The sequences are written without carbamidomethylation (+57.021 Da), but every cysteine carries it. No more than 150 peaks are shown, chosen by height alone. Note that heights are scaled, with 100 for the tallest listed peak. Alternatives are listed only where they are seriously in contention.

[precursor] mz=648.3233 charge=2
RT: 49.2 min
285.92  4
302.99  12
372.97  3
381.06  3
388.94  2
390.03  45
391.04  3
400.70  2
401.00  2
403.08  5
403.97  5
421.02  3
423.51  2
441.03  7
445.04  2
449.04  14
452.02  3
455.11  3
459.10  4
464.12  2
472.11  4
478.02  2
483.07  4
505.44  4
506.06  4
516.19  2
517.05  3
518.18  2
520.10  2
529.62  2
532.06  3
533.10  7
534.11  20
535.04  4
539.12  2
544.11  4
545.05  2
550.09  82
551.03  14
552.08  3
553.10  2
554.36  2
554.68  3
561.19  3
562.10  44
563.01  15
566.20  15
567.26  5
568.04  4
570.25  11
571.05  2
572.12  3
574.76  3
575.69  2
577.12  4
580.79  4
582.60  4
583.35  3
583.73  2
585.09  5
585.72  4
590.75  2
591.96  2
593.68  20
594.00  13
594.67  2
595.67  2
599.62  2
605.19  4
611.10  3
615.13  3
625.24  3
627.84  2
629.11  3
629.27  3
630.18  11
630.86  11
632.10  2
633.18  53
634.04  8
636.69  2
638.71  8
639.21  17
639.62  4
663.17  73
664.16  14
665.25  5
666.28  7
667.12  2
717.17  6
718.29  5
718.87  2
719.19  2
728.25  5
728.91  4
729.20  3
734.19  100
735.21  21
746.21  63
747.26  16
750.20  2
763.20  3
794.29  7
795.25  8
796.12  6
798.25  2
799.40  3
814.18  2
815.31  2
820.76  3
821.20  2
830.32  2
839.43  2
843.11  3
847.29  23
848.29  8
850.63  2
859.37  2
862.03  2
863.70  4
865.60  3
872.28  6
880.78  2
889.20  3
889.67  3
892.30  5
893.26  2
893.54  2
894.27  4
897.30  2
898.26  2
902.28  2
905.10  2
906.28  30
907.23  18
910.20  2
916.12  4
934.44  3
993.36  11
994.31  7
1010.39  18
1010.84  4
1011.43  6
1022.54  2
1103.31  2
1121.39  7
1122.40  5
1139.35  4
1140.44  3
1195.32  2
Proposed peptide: GVEYLAICSQR
Assignment confidence: 99%
Molecular formula: C55H90N16O18S
Intensity explained: 65%
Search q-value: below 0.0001
Precursor neutral mass: 1294.632 Da
What each peak is: y2 at 302.99, y3 at 390.03, y3 isotope at 391.04, a4 at 421.02, b4 at 449.04, y4-H2O at 532.06, y4-NH3 at 533.10, a5 at 534.11, b5-H2O at 544.11, y4 at 550.09, y4 isotope at 551.03, b5 at 562.10, b5 isotope at 563.01, y9++ at 570.25, b6-H2O at 615.13, b6 at 633.18, b6 isotope at 634.04, precursor-H2O++ at 639.21, y5 at 663.17, y5 isotope at 664.16, y6-NH3 at 717.17, b7-H2O at 728.25, y6 at 734.19, y6 isotope at 735.21, b7 at 746.21, b7 isotope at 747.26, y7-NH3 at 830.32, y7 at 847.29, y7 isotope at 848.29, b8 at 906.28, b8 isotope at 907.23, b9 at 993.36, b9 isotope at 994.31, y8 at 1010.39

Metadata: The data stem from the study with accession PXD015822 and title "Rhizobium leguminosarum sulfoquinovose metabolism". This one is from Rhizobium cf. leguminosarum. The sample: material: whole cell lysate; treatment: sulfoquinovose. Digestion was done with trypsin. The spectra come from LTQ Orbitrap Elite, and fragmentation was by CID. The fragment scans are low resolution (about ±0.5 m/z).